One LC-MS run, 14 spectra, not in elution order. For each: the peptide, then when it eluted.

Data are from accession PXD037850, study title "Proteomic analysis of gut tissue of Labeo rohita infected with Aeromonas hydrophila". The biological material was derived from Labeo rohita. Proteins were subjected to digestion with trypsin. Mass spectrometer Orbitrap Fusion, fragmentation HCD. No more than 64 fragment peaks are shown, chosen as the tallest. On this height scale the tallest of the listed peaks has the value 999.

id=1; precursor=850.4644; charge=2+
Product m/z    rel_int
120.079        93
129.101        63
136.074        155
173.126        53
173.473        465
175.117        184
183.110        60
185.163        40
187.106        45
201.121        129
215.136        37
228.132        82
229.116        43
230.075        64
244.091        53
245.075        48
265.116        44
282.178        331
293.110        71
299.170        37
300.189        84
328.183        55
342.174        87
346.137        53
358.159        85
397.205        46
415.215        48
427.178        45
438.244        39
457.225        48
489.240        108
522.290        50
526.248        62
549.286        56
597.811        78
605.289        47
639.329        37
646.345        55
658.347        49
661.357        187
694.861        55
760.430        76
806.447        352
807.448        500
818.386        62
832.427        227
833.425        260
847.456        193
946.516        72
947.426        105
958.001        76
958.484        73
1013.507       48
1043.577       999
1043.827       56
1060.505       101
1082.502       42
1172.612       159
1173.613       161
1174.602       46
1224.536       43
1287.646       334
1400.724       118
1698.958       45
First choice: LSVLDEPVSVSTAVQR
Probability: 99%
Other possibilities: none in contention
Assignments: 173.126 a2; 175.117 y1; 183.110 b2-H2O; 187.106 internal SV; 201.121 b2; 228.132 internal VQ; 229.116 internal LD; 245.075 internal DE; 282.178 b3-H2O; 299.170 internal AVQ; 300.189 b3; 328.183 internal VLD; 358.159 internal LDE; 415.215 internal SVLD; 457.225 internal VLDE; 522.290 y10^2+; 639.329 b6-H2O; 661.357 y6; 760.430 y7; 847.456 y8; 946.516 y9; 1043.577 y10; 1172.612 y11; 1173.613 y11 13C; 1287.646 y12; 1400.724 y13
Elution time: 70.6 minutes

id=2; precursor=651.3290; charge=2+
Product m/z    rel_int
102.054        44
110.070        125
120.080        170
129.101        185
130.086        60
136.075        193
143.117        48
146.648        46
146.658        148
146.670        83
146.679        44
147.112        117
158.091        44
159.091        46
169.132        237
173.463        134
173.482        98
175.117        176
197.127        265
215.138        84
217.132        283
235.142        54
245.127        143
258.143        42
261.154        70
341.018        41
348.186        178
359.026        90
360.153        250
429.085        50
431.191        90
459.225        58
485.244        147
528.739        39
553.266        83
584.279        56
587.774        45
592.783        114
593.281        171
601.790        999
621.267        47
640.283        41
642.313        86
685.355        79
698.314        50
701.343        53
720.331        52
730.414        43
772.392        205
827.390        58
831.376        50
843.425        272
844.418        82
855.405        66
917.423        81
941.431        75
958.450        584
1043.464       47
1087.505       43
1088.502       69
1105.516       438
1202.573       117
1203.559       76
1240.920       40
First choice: VPFDASSLHSNK
Probability: 99%
Other possibilities: none in contention
Assignments: 110.070 immonium H; 120.080 immonium F; 129.101 y1-H2O; 130.086 y1-NH3; 147.112 y1; 169.132 a2; 197.127 b2; 217.132 internal PF-CO; 245.127 internal PF; 261.154 y2; 348.186 y3; 360.153 internal PFD; 431.191 internal PFDA; 459.225 b4; 485.244 y4; 553.266 y10^2+; 592.783 y11-H2O^2+; 593.281 y11-NH3^2+; 601.790 y11^2+; 642.313 p-H2O^2+; 685.355 y6; 772.392 y7; 843.425 y8; 941.431 y9-NH3; 958.450 y9; 1087.505 y10-H2O; 1088.502 y10-NH3; 1105.516 y10; 1202.573 y11
Elution time: 38.9 minutes

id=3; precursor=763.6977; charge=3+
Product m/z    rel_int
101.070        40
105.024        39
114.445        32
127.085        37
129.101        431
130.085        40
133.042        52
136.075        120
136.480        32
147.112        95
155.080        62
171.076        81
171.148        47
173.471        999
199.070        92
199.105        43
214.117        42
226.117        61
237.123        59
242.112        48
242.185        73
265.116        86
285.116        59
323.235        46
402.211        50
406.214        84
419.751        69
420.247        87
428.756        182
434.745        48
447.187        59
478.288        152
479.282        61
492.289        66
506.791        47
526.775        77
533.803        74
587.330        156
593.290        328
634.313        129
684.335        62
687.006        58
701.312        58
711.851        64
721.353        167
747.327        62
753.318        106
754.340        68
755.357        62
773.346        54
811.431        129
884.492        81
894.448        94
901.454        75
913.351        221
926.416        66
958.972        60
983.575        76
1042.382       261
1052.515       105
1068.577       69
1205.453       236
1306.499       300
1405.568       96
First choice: KIC[Carbamidomethyl]GKPTVVTYEC[Carbamidomethyl]C[Carbamidomethyl]PGYEK
Probability: 99%
Other possibilities: none in contention
Assignments: 129.101 y1-H2O; 130.085 y1-NH3; 133.042 immonium C(cam); 136.075 immonium Y; 147.112 y1; 242.185 b2; 402.211 b3; 447.187 internal PGYE; 492.289 b9^2+; 533.803 b10-H2O^2+; 587.330 b5; 593.290 y5; 753.318 y6; 884.492 b8; 913.351 y7; 983.575 b9; 1042.382 y8; 1205.453 y9; 1306.499 y10; 1405.568 y11
Elution time: 37.8 minutes

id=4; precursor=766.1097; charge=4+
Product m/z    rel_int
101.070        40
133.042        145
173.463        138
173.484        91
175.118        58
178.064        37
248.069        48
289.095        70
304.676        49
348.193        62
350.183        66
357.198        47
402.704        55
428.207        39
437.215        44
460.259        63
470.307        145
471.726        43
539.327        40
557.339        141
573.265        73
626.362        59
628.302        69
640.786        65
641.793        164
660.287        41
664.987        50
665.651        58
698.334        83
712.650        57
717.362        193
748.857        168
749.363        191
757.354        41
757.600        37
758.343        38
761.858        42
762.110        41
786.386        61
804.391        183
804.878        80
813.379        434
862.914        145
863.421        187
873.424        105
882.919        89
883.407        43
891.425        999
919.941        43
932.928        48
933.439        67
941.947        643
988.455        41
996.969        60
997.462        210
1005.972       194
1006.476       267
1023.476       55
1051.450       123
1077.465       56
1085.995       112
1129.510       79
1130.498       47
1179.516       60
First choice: RVTLSC[Carbamidomethyl]SSC[Carbamidomethyl]QTGVETIHGQQQEDRER
Probability: 99%
Other possibilities: none in contention
Assignments: 101.070 immonium Q; 133.042 immonium C(cam); 175.118 y1; 248.069 internal SC[Carbamidomethyl]; 289.095 internal C[Carbamidomethyl]Q; 350.183 b6-H2O^2+; 402.704 b7^2+; 437.215 b8-H2O^2+; 460.259 y3; 470.307 b4; 471.726 y7-H2O^2+; 539.327 b5-H2O; 557.339 b5; 573.265 y9^2+; 628.302 y16^3+; 640.786 b11^2+; 641.793 y10^2+; 660.287 b12-H2O^2+; 698.334 y11^2+; 717.362 b6; 748.857 y12^2+; 749.363 y12^2+ 13C; 761.858 p-NH3^4+; 762.110 p-NH3^4+ 13C; 786.386 b7-H2O; 804.391 b7; 804.878 y13-NH3^2+; 813.379 y13^2+; 862.914 y14^2+; 863.421 y14^2+ 13C; 873.424 b8-H2O; 882.919 y15-NH3^2+; 891.425 b8; 932.928 y16-H2O^2+; 933.439 y16-NH3^2+; 941.947 y16^2+; 996.969 y17-H2O^2+; 997.462 y17-NH3^2+; 1005.972 y17^2+; 1006.476 y17^2+ 13C; 1051.450 b9; 1077.465 y18-NH3^2+; 1085.995 y18^2+; 1129.510 y19^2+; 1179.516 b10
Elution time: 33.3 minutes

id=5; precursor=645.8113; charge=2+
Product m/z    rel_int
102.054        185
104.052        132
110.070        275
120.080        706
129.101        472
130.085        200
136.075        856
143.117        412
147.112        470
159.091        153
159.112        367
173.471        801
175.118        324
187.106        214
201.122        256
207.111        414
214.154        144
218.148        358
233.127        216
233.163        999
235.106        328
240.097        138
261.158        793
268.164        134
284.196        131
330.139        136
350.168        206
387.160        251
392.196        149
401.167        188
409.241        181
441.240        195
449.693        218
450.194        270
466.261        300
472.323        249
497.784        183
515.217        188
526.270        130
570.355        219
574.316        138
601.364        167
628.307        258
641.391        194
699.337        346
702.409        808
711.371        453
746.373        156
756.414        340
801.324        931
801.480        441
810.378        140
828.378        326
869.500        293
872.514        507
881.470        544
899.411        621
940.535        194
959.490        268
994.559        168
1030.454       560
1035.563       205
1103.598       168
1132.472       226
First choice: LFMAEALQGHSS
Probability: 99%
Other possibilities: none in contention
Assignments: 102.054 immonium E; 104.052 immonium M; 110.070 immonium H; 120.080 immonium F; 233.163 a2; 261.158 b2; 330.139 y3; 387.160 y4; 392.196 b3; 515.217 y5; 699.337 y7; 828.378 y8; 899.411 y9; 1030.454 y10
Likely interfering peptide: SVYALDAPLAAAK (2+), giving 147.112 y1; 187.106 b2; 218.148 y2; 350.168 b3; 570.355 y6; 641.391 y7; 869.500 y9; 940.535 y10; 1103.598 y11
Elution time: 64.2 minutes

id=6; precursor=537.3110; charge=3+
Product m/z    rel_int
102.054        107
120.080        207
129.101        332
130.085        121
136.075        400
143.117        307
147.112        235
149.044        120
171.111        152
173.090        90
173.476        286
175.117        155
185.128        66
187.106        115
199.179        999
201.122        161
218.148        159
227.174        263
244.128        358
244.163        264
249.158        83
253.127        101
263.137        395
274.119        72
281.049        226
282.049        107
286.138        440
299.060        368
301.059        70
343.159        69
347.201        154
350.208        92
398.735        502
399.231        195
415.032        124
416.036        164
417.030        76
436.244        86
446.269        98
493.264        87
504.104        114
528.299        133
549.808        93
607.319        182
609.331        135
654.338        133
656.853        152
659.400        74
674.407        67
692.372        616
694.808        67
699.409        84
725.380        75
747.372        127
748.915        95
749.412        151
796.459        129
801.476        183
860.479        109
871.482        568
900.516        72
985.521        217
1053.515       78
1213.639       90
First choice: IIAVDLNPDKAEIAK
Probability: 99%
Other possibilities: none in contention
Assignments: 102.054 immonium E; 129.101 y1-H2O; 130.085 y1-NH3; 147.112 y1; 199.179 a2; 201.122 y2-NH3; 218.148 y2; 227.174 b2; 343.159 internal DLN; 436.244 y8^2+; 493.264 y9^2+; 549.808 y10^2+; 607.319 y11^2+; 654.338 internal PDKAEI; 656.853 y12^2+; 659.400 y6; 692.372 y13^2+; 748.915 y14^2+; 749.412 y14^2+ 13C; 871.482 y8; 985.521 y9; 1213.639 y11
Likely interfering peptide: VADPDHDHTGFLTEYVATR (4+), giving 171.111 b2; 175.117 y1; 286.138 b3; 347.201 y3; 446.269 y4; 609.331 y5
Elution time: 58.3 minutes

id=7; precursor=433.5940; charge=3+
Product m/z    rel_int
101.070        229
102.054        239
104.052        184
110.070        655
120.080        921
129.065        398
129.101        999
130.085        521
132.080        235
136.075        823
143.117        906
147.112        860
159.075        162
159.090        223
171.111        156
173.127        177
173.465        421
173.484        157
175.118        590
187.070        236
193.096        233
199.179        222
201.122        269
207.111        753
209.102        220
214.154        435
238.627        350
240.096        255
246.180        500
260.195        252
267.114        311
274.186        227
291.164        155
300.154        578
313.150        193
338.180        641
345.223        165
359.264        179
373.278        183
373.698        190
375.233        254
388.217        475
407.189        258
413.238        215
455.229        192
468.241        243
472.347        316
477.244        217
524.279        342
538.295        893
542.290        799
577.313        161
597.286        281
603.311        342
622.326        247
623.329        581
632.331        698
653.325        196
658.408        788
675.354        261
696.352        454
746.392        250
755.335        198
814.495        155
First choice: KTTGPGVGELIVK
Probability: 99%
Other possibilities: none in contention
Assignments: 102.054 immonium E; 129.101 y1-H2O; 130.085 y1-NH3; 147.112 y1; 246.180 y2; 300.154 internal GEL; 313.150 internal TGPG; 359.264 y3; 388.217 b4; 413.238 internal GELI; 468.241 b5-NH3; 472.347 y4; 524.279 b6-H2O; 542.290 b6; 658.408 y6; 814.495 y8
Elution time: 42.5 minutes

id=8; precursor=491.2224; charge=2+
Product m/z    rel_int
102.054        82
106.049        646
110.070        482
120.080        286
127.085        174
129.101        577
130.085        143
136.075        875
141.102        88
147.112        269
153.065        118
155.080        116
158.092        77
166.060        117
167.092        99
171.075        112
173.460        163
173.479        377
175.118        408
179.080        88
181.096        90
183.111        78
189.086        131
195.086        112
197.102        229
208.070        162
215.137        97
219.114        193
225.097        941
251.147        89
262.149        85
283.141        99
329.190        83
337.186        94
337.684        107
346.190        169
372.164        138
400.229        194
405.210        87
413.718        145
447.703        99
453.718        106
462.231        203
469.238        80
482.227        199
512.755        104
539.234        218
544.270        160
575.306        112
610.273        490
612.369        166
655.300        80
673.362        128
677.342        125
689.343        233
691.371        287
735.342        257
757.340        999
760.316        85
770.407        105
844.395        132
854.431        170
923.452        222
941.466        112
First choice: SHFAGFC[Carbamidomethyl]R
Probability: 99%
Other possibilities: none in contention
Assignments: 110.070 immonium H; 120.080 immonium F; 158.092 y1-NH3; 175.118 y1; 197.102 a2; 225.097 b2; 372.164 b3; 447.703 y7^2+; 539.234 y4; 610.273 y5; 757.340 y6
Elution time: 29.4 minutes

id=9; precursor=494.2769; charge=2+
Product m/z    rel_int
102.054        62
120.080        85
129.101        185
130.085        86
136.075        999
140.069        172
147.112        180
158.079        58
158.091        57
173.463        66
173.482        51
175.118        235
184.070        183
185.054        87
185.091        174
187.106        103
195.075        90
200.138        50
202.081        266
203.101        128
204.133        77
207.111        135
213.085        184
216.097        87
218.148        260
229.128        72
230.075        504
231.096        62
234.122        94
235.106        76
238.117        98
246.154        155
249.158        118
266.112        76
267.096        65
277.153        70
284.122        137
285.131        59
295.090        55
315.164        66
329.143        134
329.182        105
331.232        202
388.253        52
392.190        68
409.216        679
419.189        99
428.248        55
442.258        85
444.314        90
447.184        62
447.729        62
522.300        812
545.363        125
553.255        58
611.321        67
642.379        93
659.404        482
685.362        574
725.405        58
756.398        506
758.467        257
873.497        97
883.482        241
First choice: NDVNTLIAK
Probability: 99%
Other possibilities: none in contention
Assignments: 129.101 y1-H2O; 130.085 y1-NH3; 147.112 y1; 200.138 y2-H2O; 202.081 a2; 218.148 y2; 230.075 b2; 315.164 internal VNT; 329.143 b3; 329.182 internal NTL; 331.232 y3; 428.248 y8-H2O^2+; 444.314 y4; 545.363 y5; 642.379 y6-NH3; 659.404 y6; 758.467 y7; 873.497 y8
Likely interfering peptide: ETAYLYAR (2+), giving 175.118 y1; 231.096 b2; 246.154 y2; 409.216 y3; 522.300 y4; 685.362 y5; 756.398 y6
Elution time: 41.4 minutes

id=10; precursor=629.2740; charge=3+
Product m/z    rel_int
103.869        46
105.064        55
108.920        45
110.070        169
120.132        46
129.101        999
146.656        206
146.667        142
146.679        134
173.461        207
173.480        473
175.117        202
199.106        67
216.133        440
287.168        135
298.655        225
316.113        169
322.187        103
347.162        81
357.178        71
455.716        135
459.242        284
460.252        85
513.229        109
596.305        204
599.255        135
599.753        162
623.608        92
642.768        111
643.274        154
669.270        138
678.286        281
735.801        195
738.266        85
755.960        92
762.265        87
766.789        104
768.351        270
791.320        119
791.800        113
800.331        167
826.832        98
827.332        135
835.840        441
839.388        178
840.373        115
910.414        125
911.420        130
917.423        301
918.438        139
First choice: SKAEDASGDDAAGDHHFR
Probability: 99%
Other possibilities: none in contention
Assignments: 110.070 immonium H; 175.117 y1; 199.106 b2-NH3; 216.133 b2; 287.168 b3; 298.655 y4^2+; 316.113 internal AED; 322.187 y2; 347.162 y5-H2O^2+; 455.716 y8^2+; 459.242 y3; 513.229 y9^2+; 596.305 y4; 599.255 y11^2+; 599.753 y11^2+ 13C; 642.768 y12^2+; 643.274 y12^2+ 13C; 678.286 y13^2+; 735.801 y14^2+; 768.351 y6; 791.320 y15-H2O^2+; 791.800 y15-NH3^2+; 800.331 y15^2+; 826.832 y16-H2O^2+; 827.332 y16-NH3^2+; 835.840 y16^2+; 839.388 y7; 910.414 y8; 911.420 y8 13C
Elution time: 16.4 minutes

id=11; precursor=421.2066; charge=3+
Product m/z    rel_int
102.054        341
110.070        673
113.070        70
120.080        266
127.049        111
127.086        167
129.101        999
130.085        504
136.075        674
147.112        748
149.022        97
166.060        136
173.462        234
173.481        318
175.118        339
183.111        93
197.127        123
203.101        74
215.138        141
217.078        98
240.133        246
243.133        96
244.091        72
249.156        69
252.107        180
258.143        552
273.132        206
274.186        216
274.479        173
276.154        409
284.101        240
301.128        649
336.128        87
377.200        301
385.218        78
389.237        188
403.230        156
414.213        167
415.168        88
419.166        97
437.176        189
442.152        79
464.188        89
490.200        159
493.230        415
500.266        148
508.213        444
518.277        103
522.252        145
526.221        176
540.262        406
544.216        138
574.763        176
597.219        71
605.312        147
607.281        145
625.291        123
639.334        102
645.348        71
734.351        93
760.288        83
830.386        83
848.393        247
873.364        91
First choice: LYHNESEIEK
Probability: 99%
Other possibilities: none in contention
Assignments: 102.054 immonium E; 110.070 immonium H; 129.101 y1-H2O; 130.085 y1-NH3; 136.075 immonium Y; 147.112 y1; 249.156 a2; 258.143 y2-H2O; 276.154 y2; 389.237 y3; 414.213 b3; 415.168 internal YHN; 493.230 y8^2+; 500.266 y4-H2O; 518.277 y4; 544.216 internal YHNE; 574.763 y9^2+; 605.312 y5; 734.351 y6; 830.386 y7-H2O; 848.393 y7; 873.364 b7
Likely interfering peptide: ESHTAVVYTEK (3+), giving 217.078 b2; 377.200 y3; 526.221 b5; 540.262 y4; 625.291 b6; 639.334 y5
Elution time: 23.9 minutes

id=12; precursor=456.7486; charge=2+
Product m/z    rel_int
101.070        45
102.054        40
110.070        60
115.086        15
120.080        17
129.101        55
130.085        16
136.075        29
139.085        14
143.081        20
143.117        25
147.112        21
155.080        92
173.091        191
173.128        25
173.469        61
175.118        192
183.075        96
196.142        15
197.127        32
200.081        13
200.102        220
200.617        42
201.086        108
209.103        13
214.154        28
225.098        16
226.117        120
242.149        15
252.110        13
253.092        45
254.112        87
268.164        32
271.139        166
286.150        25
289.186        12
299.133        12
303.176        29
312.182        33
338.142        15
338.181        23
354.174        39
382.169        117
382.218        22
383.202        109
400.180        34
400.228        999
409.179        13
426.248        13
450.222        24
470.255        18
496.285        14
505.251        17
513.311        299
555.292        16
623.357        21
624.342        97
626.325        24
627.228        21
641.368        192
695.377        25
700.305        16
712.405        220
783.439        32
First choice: EAAQIPQR
Probability: 99%
Other possibilities: none in contention
Assignments: 101.070 immonium Q; 102.054 a1; 115.086 internal AA-CO; 143.081 internal AA; 173.091 a2; 175.118 y1; 183.075 b2-H2O; 200.102 internal AQ; 201.086 b2; 214.154 internal QI-CO; 226.117 internal PQ; 242.149 internal QI; 254.112 b3-H2O; 271.139 internal AAQ; 286.150 y2-NH3; 303.176 y2; 382.169 b4-H2O; 382.218 y3-H2O; 383.202 y3-NH3; 400.180 b4; 400.228 y3; 496.285 y4-NH3; 513.311 y4; 624.342 y5-NH3; 641.368 y5; 695.377 y6-NH3; 712.405 y6; 783.439 y7
Elution time: 26.3 minutes

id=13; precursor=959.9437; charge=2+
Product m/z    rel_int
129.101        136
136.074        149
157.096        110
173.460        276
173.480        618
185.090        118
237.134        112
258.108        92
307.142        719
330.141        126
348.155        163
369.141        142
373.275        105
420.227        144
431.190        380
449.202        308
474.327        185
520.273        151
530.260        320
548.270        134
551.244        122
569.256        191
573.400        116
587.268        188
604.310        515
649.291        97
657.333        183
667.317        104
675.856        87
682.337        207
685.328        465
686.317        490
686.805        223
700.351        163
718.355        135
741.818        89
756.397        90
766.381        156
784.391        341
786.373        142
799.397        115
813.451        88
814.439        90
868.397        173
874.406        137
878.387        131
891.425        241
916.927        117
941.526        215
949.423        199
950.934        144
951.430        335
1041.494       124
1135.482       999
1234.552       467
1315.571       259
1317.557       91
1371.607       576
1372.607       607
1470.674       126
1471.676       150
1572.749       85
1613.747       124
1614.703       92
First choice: SPYTVHVGEAC[Carbamidomethyl]NPSLC[Carbamidomethyl]K
Probability: 99%
Other possibilities: none in contention
Assignments: 129.101 y1-H2O; 136.074 immonium Y; 157.096 a2; 185.090 b2; 237.134 internal VH; 258.108 internal GEA; 307.142 y2; 330.141 b3-H2O; 348.155 b3; 420.227 y3; 431.190 b4-H2O; 449.202 b4; 520.273 a5; 530.260 b5-H2O; 548.270 b5; 604.310 y5; 649.291 b12-H2O^2+; 657.333 a6; 667.317 b6-H2O; 685.328 b6; 686.317 y12^2+; 700.351 y6-H2O; 718.355 y6; 741.818 b14-NH3^2+; 756.397 a7; 766.381 b7-H2O; 784.391 b7; 786.373 y14^2+; 878.387 y7; 949.423 y8; 950.934 p-H2O^2+; 951.430 p-NH3^2+; 1041.494 b10; 1135.482 y10; 1234.552 y11; 1315.571 b12; 1371.607 y12; 1372.607 y12 13C; 1470.674 y13; 1471.676 y13 13C
Elution time: 45.2 minutes

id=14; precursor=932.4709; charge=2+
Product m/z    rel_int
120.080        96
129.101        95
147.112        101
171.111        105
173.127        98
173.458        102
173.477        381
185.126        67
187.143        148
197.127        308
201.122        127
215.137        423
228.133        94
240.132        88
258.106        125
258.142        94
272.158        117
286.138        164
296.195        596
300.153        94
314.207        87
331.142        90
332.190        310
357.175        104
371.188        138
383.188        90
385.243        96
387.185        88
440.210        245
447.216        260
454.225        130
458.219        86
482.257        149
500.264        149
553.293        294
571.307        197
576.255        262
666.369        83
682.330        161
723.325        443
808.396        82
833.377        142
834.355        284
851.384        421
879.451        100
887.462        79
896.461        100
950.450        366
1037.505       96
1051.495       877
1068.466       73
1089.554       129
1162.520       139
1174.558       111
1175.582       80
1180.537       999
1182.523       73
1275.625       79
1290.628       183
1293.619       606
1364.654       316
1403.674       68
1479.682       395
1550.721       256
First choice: LTVADALETVQFEDGQK
Probability: 99%
Other possibilities: none in contention
Assignments: 120.080 immonium F; 129.101 y1-H2O; 147.112 y1; 171.111 internal VA; 173.127 internal TV-CO; 185.126 internal AL; 187.143 a2; 197.127 b2-H2O; 201.122 internal TV; 215.137 b2; 228.133 internal VQ; 258.106 internal ADA; 258.142 y2-NH3; 272.158 internal TVA; 286.138 internal VAD; 296.195 b3-H2O; 300.153 internal DAL; 314.207 b3; 332.190 y3; 357.175 internal VADA; 371.188 internal ADAL; 385.243 b4; 387.185 internal TVAD; 447.216 y4; 458.219 internal ETVQ; 482.257 b5-H2O; 500.264 b5; 553.293 b6-H2O; 571.307 b6; 576.255 y5; 723.325 y6; 833.377 y7-H2O; 834.355 y7-NH3; 851.384 y7; 896.461 b9-H2O; 950.450 y8; 1051.495 y9; 1162.520 y10-H2O; 1180.537 y10; 1293.619 y11; 1364.654 y12; 1479.682 y13; 1550.721 y14
Elution time: 86.4 minutes